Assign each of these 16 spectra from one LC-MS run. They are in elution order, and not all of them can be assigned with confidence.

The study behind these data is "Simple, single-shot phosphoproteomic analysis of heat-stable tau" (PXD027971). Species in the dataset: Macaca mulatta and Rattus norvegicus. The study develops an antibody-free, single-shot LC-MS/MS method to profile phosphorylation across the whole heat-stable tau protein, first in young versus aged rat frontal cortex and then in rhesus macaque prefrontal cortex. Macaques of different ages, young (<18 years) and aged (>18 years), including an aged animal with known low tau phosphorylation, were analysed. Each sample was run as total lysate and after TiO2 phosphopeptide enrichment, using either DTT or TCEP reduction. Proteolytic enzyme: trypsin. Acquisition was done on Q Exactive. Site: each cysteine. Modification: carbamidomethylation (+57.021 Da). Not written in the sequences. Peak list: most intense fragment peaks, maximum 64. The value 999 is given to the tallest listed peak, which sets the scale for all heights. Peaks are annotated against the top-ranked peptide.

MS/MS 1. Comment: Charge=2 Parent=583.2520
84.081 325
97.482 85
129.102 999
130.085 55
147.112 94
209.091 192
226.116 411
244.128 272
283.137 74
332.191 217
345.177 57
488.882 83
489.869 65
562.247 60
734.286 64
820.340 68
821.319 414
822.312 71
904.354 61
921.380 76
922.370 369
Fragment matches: 147.112 is y1, 332.191 is y3, 562.247 is y5, 734.286 is y7, 821.319 is y8, 922.370 is y9, 244.128 is b2, 345.177 is b3, 129.102 is y1-H2O, 130.085 is y1-NH3, 904.354 is y9-H2O, 226.116 is b2-H2O, 84.081 is K-NH3 immonium
Candidates, best first:
1) DKTSGDN(deam)DGQK: highly likely

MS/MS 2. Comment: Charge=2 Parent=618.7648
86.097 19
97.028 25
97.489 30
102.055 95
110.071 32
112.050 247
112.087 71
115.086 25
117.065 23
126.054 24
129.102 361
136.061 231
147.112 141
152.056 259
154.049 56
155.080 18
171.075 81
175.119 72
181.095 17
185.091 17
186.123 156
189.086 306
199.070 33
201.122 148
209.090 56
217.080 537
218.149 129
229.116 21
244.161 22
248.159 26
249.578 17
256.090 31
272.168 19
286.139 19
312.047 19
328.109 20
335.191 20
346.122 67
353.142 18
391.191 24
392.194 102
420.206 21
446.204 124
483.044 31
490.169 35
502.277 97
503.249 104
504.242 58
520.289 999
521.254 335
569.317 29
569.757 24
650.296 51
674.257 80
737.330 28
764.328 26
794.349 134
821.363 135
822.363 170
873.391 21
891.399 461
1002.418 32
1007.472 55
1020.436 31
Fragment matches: 147.112 is y1, 218.149 is y2, 420.206 is y4, 521.254 is y5, 650.296 is y6, 737.330 is y7, 794.349 is y8, 891.399 is y9, 446.204 is y9^2, 1020.436 is y10, 217.080 is b2, 346.122 is b3, 129.102 is y1-H2O, 201.122 is y2-NH3, 503.249 is y5-H2O, 873.391 is y9-H2O, 199.070 is b2-H2O, 328.109 is b3-H2O, 189.086 is a2, 155.080 is int(PG), 102.055 is E immonium
Candidates, best first:
1) SEEPGSETSDAK: almost certain

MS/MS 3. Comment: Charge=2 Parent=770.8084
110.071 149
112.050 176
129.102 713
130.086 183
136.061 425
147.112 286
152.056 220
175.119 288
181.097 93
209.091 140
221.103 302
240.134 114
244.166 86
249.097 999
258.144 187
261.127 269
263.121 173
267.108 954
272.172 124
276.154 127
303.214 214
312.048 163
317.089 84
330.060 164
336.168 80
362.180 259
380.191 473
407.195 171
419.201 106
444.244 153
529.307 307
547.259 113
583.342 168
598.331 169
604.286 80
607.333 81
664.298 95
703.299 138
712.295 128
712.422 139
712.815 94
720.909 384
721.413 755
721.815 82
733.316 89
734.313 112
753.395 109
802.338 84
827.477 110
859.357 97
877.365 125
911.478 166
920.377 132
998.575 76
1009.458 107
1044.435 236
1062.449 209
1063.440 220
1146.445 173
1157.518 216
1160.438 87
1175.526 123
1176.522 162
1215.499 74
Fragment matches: 147.112 is y1, 276.154 is y2, 407.195 is y3, 664.298 is y5, 1160.438 is y10, 267.108 is b2, 380.191 is b3, 129.102 is y1-H2O, 130.086 is y1-NH3, 258.144 is y2-H2O, 733.316 is y6-H3PO4, 877.365 is y8-H3PO4, 1062.449 is y10-H3PO4, 1175.526 is y11-H3PO4, 249.097 is b2-H2O, 362.180 is b3-H2O, 419.201 is b4-H2O, 547.259 is b5-H2O, 604.286 is b6-H2O, 110.071 is H immonium, 734.313 is y6-H3PO4 iso1, 1176.522 is y11-H3PO4 iso1
Candidates, best first:
1) EHLGQGSS(ph)QEMEK at M+1: more likely than not
2) EHLGQGS(ph)SQEMEK at M+1: less likely
Positional isomers that this scan does not fully resolve.

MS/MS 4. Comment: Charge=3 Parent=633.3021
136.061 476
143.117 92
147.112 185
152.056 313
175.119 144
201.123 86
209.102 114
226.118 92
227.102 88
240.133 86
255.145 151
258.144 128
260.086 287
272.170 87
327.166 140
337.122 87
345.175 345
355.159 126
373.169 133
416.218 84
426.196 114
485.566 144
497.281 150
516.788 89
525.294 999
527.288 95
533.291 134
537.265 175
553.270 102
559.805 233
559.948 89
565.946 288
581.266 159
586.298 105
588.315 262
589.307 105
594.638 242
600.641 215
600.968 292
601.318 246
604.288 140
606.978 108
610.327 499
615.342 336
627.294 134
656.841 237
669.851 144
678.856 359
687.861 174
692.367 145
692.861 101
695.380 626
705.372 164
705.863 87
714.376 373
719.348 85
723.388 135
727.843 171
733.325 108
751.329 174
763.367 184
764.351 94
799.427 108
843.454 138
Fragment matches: 175.119 is y1, 272.170 is y2, 497.281 is y4, 695.380 is y6, 525.294 is y9^2, 727.843 is y12^2, 763.367 is y13^2, 565.946 is y15^3, 604.288 is y16^3, 260.086 is b3, 373.169 is b4, 581.266 is b6, 255.145 is y2-NH3, 559.805 is y10-H3PO4^2, 610.327 is y11-H3PO4^2, 678.856 is y12-H3PO4^2, 714.376 is y13-H3PO4^2, 799.427 is y15-H3PO4^2, 355.159 is b4-H2O, 426.196 is b5-H2O, 751.329 is b8-H3PO4, 553.270 is b11-H3PO4^2, 345.175 is a4, 600.641 is precursor-H3PO4^3, 627.294 is precursor-H2O^3, 209.102 is int(AH), 226.118 is int(PQ), 327.166 is int(TPQ)
Candidates, best first:
1) SN(deam)GLAHTS(ph)PTRPTPQPR: highly likely

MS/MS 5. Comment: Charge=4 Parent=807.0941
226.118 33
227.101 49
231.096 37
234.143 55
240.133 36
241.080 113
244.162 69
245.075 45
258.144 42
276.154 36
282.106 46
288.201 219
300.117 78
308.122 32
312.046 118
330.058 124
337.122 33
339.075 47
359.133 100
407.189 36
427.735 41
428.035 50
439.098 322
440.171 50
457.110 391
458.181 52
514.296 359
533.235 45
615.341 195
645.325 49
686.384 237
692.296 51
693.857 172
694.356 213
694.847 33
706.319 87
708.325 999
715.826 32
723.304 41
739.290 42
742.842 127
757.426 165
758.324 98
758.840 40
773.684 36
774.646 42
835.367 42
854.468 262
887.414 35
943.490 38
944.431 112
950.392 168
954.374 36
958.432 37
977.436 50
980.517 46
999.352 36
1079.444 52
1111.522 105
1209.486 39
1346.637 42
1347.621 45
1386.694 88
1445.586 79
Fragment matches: 288.201 is y2, 514.296 is y4, 615.341 is y5, 686.384 is y6, 757.426 is y7, 854.468 is y8, 427.735 is y8^2, 742.842 is y14^2, 1079.444 is y19^2, 980.517 is y10-H3PO4, 645.325 is y13-H3PO4^2, 1386.694 is y14-H3PO4, 693.857 is y14-H3PO4^2, 240.133 is int(PAA), 282.106 is int(PSD-H2O), 300.117 is int(PSD), 407.189 is int(PPPD), 694.356 is y14-H3PO4^2 iso1
Candidates, best first:
1) AQPSDSAPEKGNKS(ph)PS(ph)PPPDGS(ph)PAATPEIR: less likely
2) AQPSDS(ph)APEKGNKS(ph)PSPPPDGS(ph)PAATPEIR: less likely
3) AQPS(ph)DSAPEKGNKS(ph)PSPPPDGS(ph)PAATPEIR: less likely
4) AQPSDS(ph)APEKGNKSPS(ph)PPPDGS(ph)PAATPEIR: less likely
Positional isomers that this scan does not fully resolve.

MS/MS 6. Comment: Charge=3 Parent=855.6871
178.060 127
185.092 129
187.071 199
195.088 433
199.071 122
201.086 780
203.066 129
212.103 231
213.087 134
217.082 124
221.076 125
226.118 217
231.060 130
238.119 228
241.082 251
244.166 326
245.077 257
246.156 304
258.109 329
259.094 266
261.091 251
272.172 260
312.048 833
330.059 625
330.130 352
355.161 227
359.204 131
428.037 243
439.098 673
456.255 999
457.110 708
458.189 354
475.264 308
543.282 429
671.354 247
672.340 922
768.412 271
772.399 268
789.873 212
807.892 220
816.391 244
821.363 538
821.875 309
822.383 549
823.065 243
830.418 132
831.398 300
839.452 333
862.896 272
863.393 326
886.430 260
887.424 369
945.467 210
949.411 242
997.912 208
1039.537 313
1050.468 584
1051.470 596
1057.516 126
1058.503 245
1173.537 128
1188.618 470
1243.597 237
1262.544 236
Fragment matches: 246.156 is y2, 475.264 is y4, 768.412 is y7, 839.452 is y8, 1039.537 is y10, 821.363 is y15^2, 997.912 is y18^2, 201.086 is b2, 330.130 is b3, 458.189 is b5, 862.896 is y16-H3PO4^2, 863.393 is y16-H3PO4^2 iso1
Candidates, best first:
1) AEEAGIGDT(ph)PNM(ox)EDQ(deam)AAGHVTQAR: about even
2) AEEAGIGDT(ph)PN(deam)M(ox)EDQAAGHVTQAR: less likely

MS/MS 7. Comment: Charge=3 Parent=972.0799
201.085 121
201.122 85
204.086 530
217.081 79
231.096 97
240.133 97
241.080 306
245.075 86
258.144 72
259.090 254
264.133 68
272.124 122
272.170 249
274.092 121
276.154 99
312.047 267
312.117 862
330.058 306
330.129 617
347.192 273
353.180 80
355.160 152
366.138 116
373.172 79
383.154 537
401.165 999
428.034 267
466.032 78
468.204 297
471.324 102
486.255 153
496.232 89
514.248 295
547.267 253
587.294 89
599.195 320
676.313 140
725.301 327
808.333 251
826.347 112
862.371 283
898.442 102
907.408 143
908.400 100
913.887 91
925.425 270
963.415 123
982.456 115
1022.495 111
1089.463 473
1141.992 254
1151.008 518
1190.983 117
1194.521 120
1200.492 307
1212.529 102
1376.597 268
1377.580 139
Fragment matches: 276.154 is y2, 347.192 is y3, 547.267 is y5, 676.313 is y6, 862.371 is y8, 963.415 is y9, 259.090 is b2, 330.129 is b3, 401.165 is b4, 514.248 is b5, 258.144 is y2-H2O, 1089.463 is y11-H3PO4, 1376.597 is y14-H3PO4, 1151.008 is y24-H3PO4^2, 1190.983 is y24-H2O^2, 241.080 is b2-H2O, 312.117 is b3-H2O, 383.154 is b4-H2O, 496.232 is b5-H2O, 231.096 is a2, 373.172 is a4, 486.255 is a5, 201.085 is int(EA), 201.122 is int(TV), 217.081 is int(TD), 272.124 is int(EAA), 353.180 is int(PPGT), 468.204 is int(PPGTD)
Candidates, best first:
1) EEAAIPPGTDAGETVGTEGS(ph)TGEEAEAEK at M+2: highly likely

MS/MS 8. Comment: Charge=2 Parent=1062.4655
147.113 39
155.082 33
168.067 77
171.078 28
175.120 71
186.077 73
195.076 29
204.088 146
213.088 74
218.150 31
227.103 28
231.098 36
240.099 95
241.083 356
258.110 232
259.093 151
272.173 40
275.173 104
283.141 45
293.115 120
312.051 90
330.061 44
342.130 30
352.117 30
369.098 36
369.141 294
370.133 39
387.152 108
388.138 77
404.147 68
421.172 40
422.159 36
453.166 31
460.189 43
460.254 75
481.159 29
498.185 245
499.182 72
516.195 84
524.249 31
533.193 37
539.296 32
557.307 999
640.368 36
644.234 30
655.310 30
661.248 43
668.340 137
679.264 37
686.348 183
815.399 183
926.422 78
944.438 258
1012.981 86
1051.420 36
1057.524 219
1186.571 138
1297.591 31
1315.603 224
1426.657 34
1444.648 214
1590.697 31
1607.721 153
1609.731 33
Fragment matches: 147.113 is y1, 218.150 is y2, 275.173 is y3, 460.254 is y5, 557.307 is y6, 686.348 is y7, 815.399 is y8, 944.438 is y9, 1057.524 is y10, 1186.571 is y11, 1315.603 is y12, 1444.648 is y13, 1607.721 is y14, 259.093 is b2, 387.152 is b3, 516.195 is b4, 679.264 is b5, 668.340 is y7-H2O, 926.422 is y9-H2O, 1297.591 is y12-H2O, 1426.657 is y13-H2O, 1590.697 is y14-NH3, 241.083 is b2-H2O, 369.141 is b3-H2O, 498.185 is b4-H2O, 661.248 is b5-H2O, 231.098 is a2, 155.082 is int(PG), 227.103 is int(EP), 240.099 is int(EQ-H2O), 258.110 is int(EQ), 283.141 is int(PGQ), 293.115 is int(EY), 388.138 is int(EEE), 404.147 is int(EYE-H2O), 421.172 is int(QEY), 422.159 is int(EYE)
Candidates, best first:
1) EEQEYEEELEEEPGQGAK at M+1: highly likely

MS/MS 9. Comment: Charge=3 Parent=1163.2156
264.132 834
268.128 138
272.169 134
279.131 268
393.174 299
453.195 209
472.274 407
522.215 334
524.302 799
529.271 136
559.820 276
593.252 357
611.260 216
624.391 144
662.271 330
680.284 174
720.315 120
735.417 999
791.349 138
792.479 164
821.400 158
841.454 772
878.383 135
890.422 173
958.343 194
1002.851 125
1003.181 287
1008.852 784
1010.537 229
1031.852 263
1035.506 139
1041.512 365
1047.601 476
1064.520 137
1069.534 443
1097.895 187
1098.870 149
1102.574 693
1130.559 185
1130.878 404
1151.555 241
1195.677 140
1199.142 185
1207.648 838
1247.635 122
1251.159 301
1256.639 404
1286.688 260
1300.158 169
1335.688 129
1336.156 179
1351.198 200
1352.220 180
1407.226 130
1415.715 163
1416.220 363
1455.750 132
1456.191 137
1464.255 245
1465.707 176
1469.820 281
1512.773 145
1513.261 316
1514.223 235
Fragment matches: 272.169 is y2, 624.391 is y5, 792.479 is y7, 1047.601 is y10, 524.302 is y10^2, 559.820 is y11^2, 1469.820 is y14, 735.417 is y14^2, 841.454 is y16^2, 1151.555 is y22^2, 1256.639 is y24^2, 1300.158 is y25^2, 1335.688 is y26^2, 1513.261 is y29^2, 1041.512 is y30^3, 1010.537 is y20-H2O^2, 1102.574 is y22-H3PO4^2, 1207.648 is y24-H3PO4^2, 1247.635 is y24-H2O^2, 1251.159 is y25-H3PO4^2, 1286.688 is y26-H3PO4^2, 1351.198 is y27-H3PO4^2, 1415.715 is y28-H3PO4^2, 1456.191 is y28-NH3^2, 1464.255 is y29-H3PO4^2, 1512.773 is y30-H3PO4^2, 268.128 is b3-H3PO4, 720.315 is b7-H3PO4, 791.349 is b8-H3PO4, 878.383 is b9-H3PO4, 958.343 is b9-H2O, 1130.559 is precursor-H3PO4^3, 453.195 is int(PPEE), 611.260 is int(PPEEAS), 1416.220 is y28-H3PO4^2 iso1
Candidates, best first:
1) T(ph)PSPPEEASPLPS(ph)PTASPN(deam)HTLAPASPAPVRPR: highly likely

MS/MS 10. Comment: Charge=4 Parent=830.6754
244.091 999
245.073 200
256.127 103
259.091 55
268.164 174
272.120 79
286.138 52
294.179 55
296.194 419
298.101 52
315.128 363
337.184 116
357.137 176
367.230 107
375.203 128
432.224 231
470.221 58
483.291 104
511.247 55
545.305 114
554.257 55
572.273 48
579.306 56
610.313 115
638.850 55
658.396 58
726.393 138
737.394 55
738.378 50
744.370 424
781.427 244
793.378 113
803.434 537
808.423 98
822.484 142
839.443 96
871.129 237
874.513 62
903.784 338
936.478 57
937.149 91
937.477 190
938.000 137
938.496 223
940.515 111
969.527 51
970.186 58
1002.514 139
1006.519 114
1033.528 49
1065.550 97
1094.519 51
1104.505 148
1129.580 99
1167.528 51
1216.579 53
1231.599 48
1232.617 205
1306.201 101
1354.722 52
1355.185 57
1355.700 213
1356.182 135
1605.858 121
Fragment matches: 375.203 is y3, 432.224 is y4, 545.305 is y5, 658.396 is y6, 1129.580 is y11, 1354.722 is y13, 726.393 is y14^2, 1605.858 is y16, 803.434 is y16^2, 938.000 is y19^2, 1355.185 is y27^2, 903.784 is y27^3, 244.091 is b2, 315.128 is b3, 511.247 is b5, 610.313 is b6, 1065.550 is y22-NH3^2, 1306.201 is y27-H3PO4^2, 1355.700 is y28-H3PO4^2, 298.101 is b3-NH3, 808.423 is b17-H3PO4^2, 1232.617 is b26-H3PO4^2, 245.073 is int(DQ(deam)), 268.164 is int(APV), 286.138 is int(SPT), 296.194 is int(PVV), 367.230 is int(APVV), 470.221 is int(PKDQ(deam)), 938.496 is y19^2 iso1
Candidates, best first:
1) DQAPVVPGS(ph)LKGQSPTAPGPPKDQ(deam)GAVLLGPMK at M+1: highly likely

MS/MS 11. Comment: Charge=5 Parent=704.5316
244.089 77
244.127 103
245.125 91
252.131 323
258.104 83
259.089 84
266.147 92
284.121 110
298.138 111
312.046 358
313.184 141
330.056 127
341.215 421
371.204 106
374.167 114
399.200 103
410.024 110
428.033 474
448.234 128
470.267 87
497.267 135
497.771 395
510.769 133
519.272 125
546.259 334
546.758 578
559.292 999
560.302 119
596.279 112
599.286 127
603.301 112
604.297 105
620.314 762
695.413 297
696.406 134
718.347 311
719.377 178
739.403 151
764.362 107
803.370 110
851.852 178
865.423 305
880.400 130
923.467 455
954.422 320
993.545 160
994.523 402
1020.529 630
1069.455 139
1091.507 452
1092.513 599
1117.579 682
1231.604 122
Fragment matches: 448.234 is y4, 519.272 is y5, 620.314 is y6, 719.377 is y7, 923.467 is y9, 1020.529 is y10, 510.769 is y10^2, 1117.579 is y11, 559.292 is y11^2, 1231.604 is y12, 313.184 is b3, 851.852 is b16^2, 603.301 is y6-NH3, 739.403 is b7-H3PO4, 244.089 is int(AN(deam)G), 244.127 is int(ATA), 252.131 is int(PPG), 284.121 is int(PGE), 399.200 is int(PPGF)
Candidates, best first:
1) KPSPFLS(ph)PSGDHEAN(deam)GPGETSLNPPGFVTATAEK at M+1: more likely than not
2) KPSPFLS(ph)PSGDHEANGPGETSLNPPGFVTATAEK at M+2: less likely
The 1 Da shift has two readings: isotope or deamidation.

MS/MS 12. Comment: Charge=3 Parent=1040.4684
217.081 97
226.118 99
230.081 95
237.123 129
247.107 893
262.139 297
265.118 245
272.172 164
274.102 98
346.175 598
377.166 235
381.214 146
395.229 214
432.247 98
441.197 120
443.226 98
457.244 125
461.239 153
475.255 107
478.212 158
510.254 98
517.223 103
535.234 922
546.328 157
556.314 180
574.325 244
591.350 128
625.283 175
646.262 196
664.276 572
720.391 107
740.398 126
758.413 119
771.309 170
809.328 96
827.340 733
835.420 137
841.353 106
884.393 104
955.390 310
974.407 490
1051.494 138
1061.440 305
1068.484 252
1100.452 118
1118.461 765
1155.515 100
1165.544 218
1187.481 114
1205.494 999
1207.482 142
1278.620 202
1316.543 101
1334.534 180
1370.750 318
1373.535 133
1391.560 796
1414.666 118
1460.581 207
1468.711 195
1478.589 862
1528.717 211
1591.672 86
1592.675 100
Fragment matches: 262.139 is y2, 377.166 is y3, 478.212 is y4, 535.234 is y5, 664.276 is y6, 827.340 is y7, 974.407 is y8, 1061.440 is y9, 1118.461 is y10, 1205.494 is y11, 1334.534 is y12, 1391.560 is y13, 1478.589 is y14, 1591.672 is y15, 265.118 is b2, 461.239 is b4, 574.325 is b5, 758.413 is b7, 1414.666 is b13, 1528.717 is b14, 517.223 is y5-H2O, 646.262 is y6-H2O, 809.328 is y7-H2O, 1100.452 is y10-H2O, 1187.481 is y11-H2O, 1373.535 is y13-H2O, 1460.581 is y14-H2O, 247.107 is b2-H2O, 346.175 is b3-H2O, 443.226 is b4-H2O, 556.314 is b5-H2O, 740.398 is b7-H2O, 237.123 is a2, 546.328 is a5, 217.081 is int(SE), 274.102 is int(SGE), 381.214 is int(PSPV), 395.229 is int(PLPS), 441.197 is int(PVQ(deam)D), 510.254 is int(PSPVQ(deam)), 591.350 is int(PLPSPV), 625.283 is int(PSPVQ(deam)D), 1592.675 is y15 iso1
Candidates, best first:
1) YTVPLPSPVQ(deam)DSENLSGESGSFYEGTDDK: about even
2) YTVPLPSPVQDSENLSGESGSFYEGTDDK at M+1: less likely
3) YTVPLPSPVQDSEN(deam)LSGESGSFYEGTDDK: less likely

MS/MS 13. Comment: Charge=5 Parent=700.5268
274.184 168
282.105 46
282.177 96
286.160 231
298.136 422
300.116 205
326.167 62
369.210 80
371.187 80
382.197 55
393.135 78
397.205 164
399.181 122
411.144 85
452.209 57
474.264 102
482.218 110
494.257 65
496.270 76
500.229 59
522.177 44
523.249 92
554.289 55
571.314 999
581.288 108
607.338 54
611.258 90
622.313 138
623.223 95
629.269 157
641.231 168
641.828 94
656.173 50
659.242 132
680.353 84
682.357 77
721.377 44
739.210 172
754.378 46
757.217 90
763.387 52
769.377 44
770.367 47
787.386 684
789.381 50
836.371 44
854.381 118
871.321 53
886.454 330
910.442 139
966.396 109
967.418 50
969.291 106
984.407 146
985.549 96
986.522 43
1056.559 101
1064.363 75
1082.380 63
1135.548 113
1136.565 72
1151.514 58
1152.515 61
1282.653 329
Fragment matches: 274.184 is y2, 474.264 is y4, 571.314 is y5, 286.160 is y5^2, 787.386 is y7, 886.454 is y8, 1056.559 is y10, 1282.653 is y12, 641.828 is y12^2, 754.378 is y14^2, 656.173 is b5, 757.217 is b6, 969.291 is b8, 1082.380 is b9, 554.289 is y5-NH3, 769.377 is y7-H2O, 659.242 is b6-H3PO4, 739.210 is b6-H2O, 871.321 is b8-H3PO4, 984.407 is b9-H3PO4, 1064.363 is b9-H2O, 282.105 is int(PSD-H2O), 282.177 is int(IPA), 298.136 is int(PEA), 300.116 is int(PSD), 326.167 is int(PDI), 369.210 is int(AIPS), 397.205 is int(DIPA), 399.181 is int(PSDV), 452.209 is int(PQPE), 494.257 is int(PDIPA), 496.270 is int(PEAVV), 500.229 is int(PSDVT), 523.249 is int(PQPEA), 581.288 is int(PAIPSD), 607.338 is int(PDIPAI), 622.313 is int(PQPEAV)
Candidates, best first:
1) EES(ph)TETPDIPAIPSDVTQPQPEAVVSEPAEVR at M+1: about even
2) EEST(ph)ETPDIPAIPSDVTQPQPEAVVSEPAEVR at M+1: less likely
3) EES(ph)TETPDIPAIPSDVTQ(deam)PQPEAVVSEPAEVR: less likely
4) EESTET(ph)PDIPAIPSDVTQPQPEAVVSEPAEVR at M+1: less likely

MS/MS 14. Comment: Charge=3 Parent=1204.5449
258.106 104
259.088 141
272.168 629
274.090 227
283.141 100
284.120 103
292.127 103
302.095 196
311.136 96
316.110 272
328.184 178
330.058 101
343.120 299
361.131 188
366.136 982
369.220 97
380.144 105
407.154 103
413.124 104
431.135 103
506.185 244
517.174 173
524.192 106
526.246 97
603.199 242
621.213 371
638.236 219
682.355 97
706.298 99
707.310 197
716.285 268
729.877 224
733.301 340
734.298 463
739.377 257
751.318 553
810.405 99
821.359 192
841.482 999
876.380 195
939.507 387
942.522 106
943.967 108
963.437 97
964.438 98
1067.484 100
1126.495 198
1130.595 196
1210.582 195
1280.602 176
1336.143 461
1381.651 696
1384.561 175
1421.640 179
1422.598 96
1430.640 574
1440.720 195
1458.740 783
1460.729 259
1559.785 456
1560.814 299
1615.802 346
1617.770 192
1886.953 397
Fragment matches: 841.482 is y8, 942.522 is y9, 1130.595 is y11, 1458.740 is y15, 729.877 is y15^2, 1559.785 is y16, 943.967 is y19^2, 1430.640 is y27^2, 361.131 is b4, 524.192 is b5, 638.236 is b6, 751.318 is b7, 1440.720 is y15-H2O, 1381.651 is y27-H3PO4^2, 1421.640 is y27-H2O^2, 343.120 is b4-H2O, 506.185 is b5-H2O, 621.213 is b6-NH3, 733.301 is b7-H2O, 734.298 is b7-NH3, 380.144 is int(SEY), 407.154 is int(EYN), 526.246 is int(PTETP)
Candidates, best first:
1) SGSEYNLPAFMSLCS(ph)PTETPSGSSTTPSSGRPLK at M+1: about even
2) SGSEYNLPAFMS(ph)LCSPTETPSGSSTTPSSGRPLK at M+1: less likely
Positional isomers that this scan does not fully resolve.

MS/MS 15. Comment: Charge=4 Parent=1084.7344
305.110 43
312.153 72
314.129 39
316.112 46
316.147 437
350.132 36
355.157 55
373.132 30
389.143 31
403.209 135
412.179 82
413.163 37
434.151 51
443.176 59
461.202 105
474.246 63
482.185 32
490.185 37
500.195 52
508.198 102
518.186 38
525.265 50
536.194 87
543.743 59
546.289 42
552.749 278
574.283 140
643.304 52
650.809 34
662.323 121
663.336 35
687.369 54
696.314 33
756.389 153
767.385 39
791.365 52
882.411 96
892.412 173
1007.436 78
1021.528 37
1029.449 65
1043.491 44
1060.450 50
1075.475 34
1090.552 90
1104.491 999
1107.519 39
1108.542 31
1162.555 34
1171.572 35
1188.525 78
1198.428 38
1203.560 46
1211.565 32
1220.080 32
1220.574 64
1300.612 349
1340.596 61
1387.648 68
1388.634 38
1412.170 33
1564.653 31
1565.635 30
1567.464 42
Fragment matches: 403.209 is y3, 474.246 is y4, 662.323 is y6, 791.365 is y7, 892.412 is y8, 1007.436 is y9, 1104.491 is y10, 552.749 is y10^2, 1203.560 is y11, 1300.612 is y12, 650.809 is y12^2, 1387.648 is y13, 461.202 is b4, 574.283 is b5, 687.369 is b6, 543.743 is y10-H2O^2, 756.389 is b7-H3PO4, 1021.528 is b10-H3PO4, 1188.525 is b11-H3PO4, 546.289 is a5, 312.153 is int(VPD), 412.179 is int(PGQE), 443.176 is int(PDTE)
Candidates, best first:
1) SPFEIIS(ph)PPAS(ph)PPEMTGQRVPSAPGQESPVPDTESTAPMR at M+1: about even
2) SPFEIIS(ph)PPASPPEMTGQRVPS(ph)APGQESPVPDTESTAPMR at M+1: less likely
3) SPFEIIS(ph)PPASPPEMT(ph)GQRVPSAPGQESPVPDTESTAPMR at M+1: less likely
Positional isomers that this scan does not fully resolve.

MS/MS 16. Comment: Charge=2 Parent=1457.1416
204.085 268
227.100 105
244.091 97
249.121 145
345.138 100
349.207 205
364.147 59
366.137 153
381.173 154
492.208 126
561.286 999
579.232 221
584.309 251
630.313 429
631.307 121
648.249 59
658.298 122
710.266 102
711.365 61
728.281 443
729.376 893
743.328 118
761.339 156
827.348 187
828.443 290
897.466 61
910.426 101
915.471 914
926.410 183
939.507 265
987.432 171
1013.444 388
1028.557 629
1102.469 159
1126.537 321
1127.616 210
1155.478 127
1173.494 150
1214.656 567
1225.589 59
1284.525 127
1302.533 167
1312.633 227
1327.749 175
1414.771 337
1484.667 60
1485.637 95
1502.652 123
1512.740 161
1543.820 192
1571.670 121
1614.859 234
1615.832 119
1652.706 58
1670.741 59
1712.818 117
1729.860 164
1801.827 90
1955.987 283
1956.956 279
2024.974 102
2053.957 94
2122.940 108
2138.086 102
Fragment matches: 349.207 is y3, 561.286 is y5, 728.281 is y6, 827.348 is y7, 926.410 is y8, 1013.444 is y9, 1126.537 is y10, 1225.589 is y11, 1312.633 is y12, 1512.740 is y14, 1712.818 is y16, 2053.957 is y19, 249.121 is b2, 364.147 is b3, 492.208 is b4, 579.232 is b5, 630.313 is y6-H3PO4, 710.266 is y6-H2O, 729.376 is y7-H3PO4, 828.443 is y8-H3PO4, 915.471 is y9-H3PO4, 1028.557 is y10-H3PO4, 1127.616 is y11-H3PO4, 1214.656 is y12-H3PO4, 1327.749 is y13-H3PO4, 1414.771 is y14-H3PO4, 1543.820 is y15-H3PO4, 1614.859 is y16-H3PO4, 1729.860 is y17-H3PO4, 1955.987 is y19-H3PO4, 2122.940 is y20-H3PO4, 761.339 is b7-H3PO4, 987.432 is b9-H3PO4, 1102.469 is b10-H3PO4, 1173.494 is b11-H3PO4, 1302.533 is b12-H3PO4, 1502.652 is b14-H3PO4, 1801.827 is b17-H3PO4, 227.100 is int(PE), 244.091 is int(DQ), 345.138 is int(TDQ), 366.137 is int(VVS(ph))
Candidates, best first:
1) FTDQSLS(ph)PEDAESLSVLSVVS(ph)PDTTK at M+1: highly likely